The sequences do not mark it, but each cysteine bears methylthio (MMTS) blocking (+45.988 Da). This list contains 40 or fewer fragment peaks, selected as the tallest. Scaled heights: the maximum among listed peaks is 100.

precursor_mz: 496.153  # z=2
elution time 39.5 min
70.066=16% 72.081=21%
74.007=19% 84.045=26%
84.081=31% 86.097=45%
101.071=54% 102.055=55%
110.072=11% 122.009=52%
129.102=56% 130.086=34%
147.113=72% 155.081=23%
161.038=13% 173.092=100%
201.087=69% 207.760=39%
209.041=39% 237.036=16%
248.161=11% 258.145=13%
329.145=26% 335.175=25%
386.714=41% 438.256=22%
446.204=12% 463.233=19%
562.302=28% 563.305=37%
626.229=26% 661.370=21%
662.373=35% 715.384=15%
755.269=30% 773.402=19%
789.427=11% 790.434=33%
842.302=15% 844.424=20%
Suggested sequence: CSEDNCTK
Match confidence: 99%
Other contenders: none
Modified residues: only the fixed ones | Chemical formula: C34H58N10O16S4 | Matched intensity: 37% | Backbone bonds with an ion: 5 of 7 | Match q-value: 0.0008
Ions assigned: 147.11 [y1], 248.16 [y2], 626.23 [y5], 755.27 [y6], 842.30 [y7], 237.04 [b2], 129.10 [y1-H2O], 130.09 [y1-NH3], 122.01 [a1], 209.04 [a2], 84.05 [imm(E-H2O)], 84.08 [imm(K-NH3)], 102.06 [imm(E)]

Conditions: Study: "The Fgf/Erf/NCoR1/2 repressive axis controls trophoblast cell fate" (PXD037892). The sample analysed here came from Mus musculus. The study asks how Fgf/Erk signalling inhibition in mouse trophoblast stem cells turns the repressor Erf into a partner of the NCoR1/2 co-repressor complex to drive differentiation. Flag-tagged Erf or Tbl1x was pulled down from nuclear extracts of PD0325901-treated cells and interactors were identified by mass spectrometry. These two runs are Tbl1x-3xFlag pull-downs after PD treatment. Sample details: strain: TSGFP trophoblast stem cell line; material: trophoblast stem cells; genotype: Tbl1x-3xFlag overexpression; treatment: PD0325901; dose: 3 µM; extract: anti-FLAG co-immunoprecipitation of nuclear extract, on-bead digest; method: Q Exactive HF. enzyme=trypsin. Fragmentation | HCD.